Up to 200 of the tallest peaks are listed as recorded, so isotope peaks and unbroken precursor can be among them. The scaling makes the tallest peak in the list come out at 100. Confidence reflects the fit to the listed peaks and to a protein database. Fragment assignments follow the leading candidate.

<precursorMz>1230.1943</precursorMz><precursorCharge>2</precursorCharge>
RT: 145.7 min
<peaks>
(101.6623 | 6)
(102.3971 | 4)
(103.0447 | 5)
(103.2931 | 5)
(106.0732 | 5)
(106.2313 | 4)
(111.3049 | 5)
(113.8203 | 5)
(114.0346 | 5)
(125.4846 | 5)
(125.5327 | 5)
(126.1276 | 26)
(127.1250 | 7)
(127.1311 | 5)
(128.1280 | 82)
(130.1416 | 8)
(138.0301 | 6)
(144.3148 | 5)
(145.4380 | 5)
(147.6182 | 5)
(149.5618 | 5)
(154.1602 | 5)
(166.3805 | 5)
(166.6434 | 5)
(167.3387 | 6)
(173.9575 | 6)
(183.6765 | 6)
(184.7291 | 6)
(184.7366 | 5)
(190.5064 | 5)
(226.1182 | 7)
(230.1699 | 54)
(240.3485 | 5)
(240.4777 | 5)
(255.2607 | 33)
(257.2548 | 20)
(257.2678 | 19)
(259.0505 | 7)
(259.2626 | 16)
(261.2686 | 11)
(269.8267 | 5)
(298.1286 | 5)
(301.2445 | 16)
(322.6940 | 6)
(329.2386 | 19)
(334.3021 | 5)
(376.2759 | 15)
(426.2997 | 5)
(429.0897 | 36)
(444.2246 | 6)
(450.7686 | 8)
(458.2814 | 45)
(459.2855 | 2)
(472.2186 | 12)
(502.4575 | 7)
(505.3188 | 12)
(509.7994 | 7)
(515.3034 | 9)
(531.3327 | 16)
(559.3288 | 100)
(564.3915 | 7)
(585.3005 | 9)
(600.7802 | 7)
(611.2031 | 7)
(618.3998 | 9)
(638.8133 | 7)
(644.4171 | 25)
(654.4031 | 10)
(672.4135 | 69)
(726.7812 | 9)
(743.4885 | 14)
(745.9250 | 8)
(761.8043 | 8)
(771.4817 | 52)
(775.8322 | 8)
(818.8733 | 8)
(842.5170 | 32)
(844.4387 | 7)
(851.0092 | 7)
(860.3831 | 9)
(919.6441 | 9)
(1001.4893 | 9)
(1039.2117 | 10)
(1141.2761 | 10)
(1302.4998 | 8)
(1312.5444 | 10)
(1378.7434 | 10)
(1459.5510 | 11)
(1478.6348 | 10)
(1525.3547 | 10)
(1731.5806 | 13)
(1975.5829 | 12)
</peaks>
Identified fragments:
| m/z | ion |
|---|---|
| 376.2759 | y1 |
| 505.3188 | y2 |
| 618.3998 | y3 |
| 329.2386 | b1 |
| 458.2814 | b2 |
| 559.3288 | b3 |
| 672.4135 | b4 |
| 771.4817 | b5 |
| 842.5170 | b6 |
| 654.4031 | b4-H2O |
| 301.2445 | a1 |
| 531.3327 | a3 |
| 644.4171 | a4 |
| 743.4885 | a5 |
| 472.2186 | internal PPGGY |
| 585.3005 | internal PPGGYL |
| 230.1699 | tag ion |
| 126.1276 | tag reporter |
| 127.1250 | tag reporter |
| 127.1311 | tag reporter |
| 128.1280 | tag reporter |
| 130.1416 | tag reporter |
| 459.2855 | b2 M+1 |
First choice: (+229.16)-VETIVAPPGGYLTNAEIEK(+229.16)
Probability correct: 99%
Lower-ranked matches: none found
PTMs: a TMT 6/10/11-plex tag on the N-terminus and a TMT 6/10/11-plex tag on K19 | Chemical formula: C106[13C]8H185N23[15N]2O34 | Intensity explained: 53% | Backbone bonds with an ion: 9 of 18 | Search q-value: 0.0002 | Organism: Cyprinodon variegatus | Order taken from the database: P7-E16

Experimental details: Species sampled: Cyprinodon variegatus. The study asks how the synthetic estrogen ethinyl estradiol changes the liver proteome of adult male sheepshead minnow. Fish were exposed to 100 ng/L ethinyl estradiol or a DMSO solvent control for 7 days. Five pools per treatment, each of three fish, were labelled in one TMT10-plex set and split into 8 fractions. Experimental condition: run type: fraction series; material: liver; sex: male; TMT mix: 5 ethinyl estradiol 100 ng/L pools and 5 solvent control (DMSO) pools; time: 7 days exposure. Digestion of the proteins employed trypsin. Tandem mass spectra were obtained on LTQ Orbitrap Elite.